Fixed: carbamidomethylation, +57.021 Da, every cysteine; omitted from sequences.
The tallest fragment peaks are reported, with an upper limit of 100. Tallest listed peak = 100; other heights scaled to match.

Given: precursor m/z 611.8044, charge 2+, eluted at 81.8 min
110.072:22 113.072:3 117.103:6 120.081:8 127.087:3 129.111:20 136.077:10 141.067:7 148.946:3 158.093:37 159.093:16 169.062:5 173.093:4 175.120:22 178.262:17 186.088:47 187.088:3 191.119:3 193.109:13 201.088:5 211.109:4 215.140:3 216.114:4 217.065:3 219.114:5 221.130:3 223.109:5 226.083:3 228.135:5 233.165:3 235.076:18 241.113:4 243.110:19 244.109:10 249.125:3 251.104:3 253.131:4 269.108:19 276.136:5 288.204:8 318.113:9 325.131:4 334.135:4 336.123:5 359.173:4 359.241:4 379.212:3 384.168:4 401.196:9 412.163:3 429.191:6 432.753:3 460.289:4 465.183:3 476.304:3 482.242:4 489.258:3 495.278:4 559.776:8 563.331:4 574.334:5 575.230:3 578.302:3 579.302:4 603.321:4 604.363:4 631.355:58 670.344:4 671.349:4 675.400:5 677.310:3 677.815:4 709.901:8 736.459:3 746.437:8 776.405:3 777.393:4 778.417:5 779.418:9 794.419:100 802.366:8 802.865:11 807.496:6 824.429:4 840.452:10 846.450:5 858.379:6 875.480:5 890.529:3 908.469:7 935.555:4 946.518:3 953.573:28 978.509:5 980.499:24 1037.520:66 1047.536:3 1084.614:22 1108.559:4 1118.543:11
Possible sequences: {"NAGWYGNTALR": "very strong"}
Mods: none | Theoretical neutral mass: 1221.5891 Da | Precursor error: +4.2 ppm | Intensity explained: 50% | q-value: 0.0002 | Species: Rhizobium etli | Order not shown by the fragments: none
Identified fragments:
y7 794.419
y9 1037.520
y6 631.355
b2 186.088
a2 158.093
y8 980.499
y1 175.120
b3 243.110
immonium W 159.093
internal GW 244.109
immonium Y 136.077
a4 401.196
y2 288.204
b4 429.191
y5 574.334
b2-NH3 169.062
internal GW-CO 216.114
y7-NH3 777.393
y10 1108.559
y8-NH3++ 482.242
y3 359.241
internal TA 173.093
y4 460.289
b5-NH3 575.230
b3-NH3 226.083
y7-H2O 776.405
b4-NH3 412.163

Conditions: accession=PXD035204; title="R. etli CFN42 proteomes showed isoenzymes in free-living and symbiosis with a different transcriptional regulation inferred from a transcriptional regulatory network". The sample was obtained from Rhizobium etli CFN 42. The sample: strain: CFN42; material: bacteroids from root nodules; setting: symbiosis with Phaseolus vulgaris; time: 18 days post-inoculation. The peptides result from digestion with trypsin. Fragmentation was carried out by HCD, with LTQ as the instrument.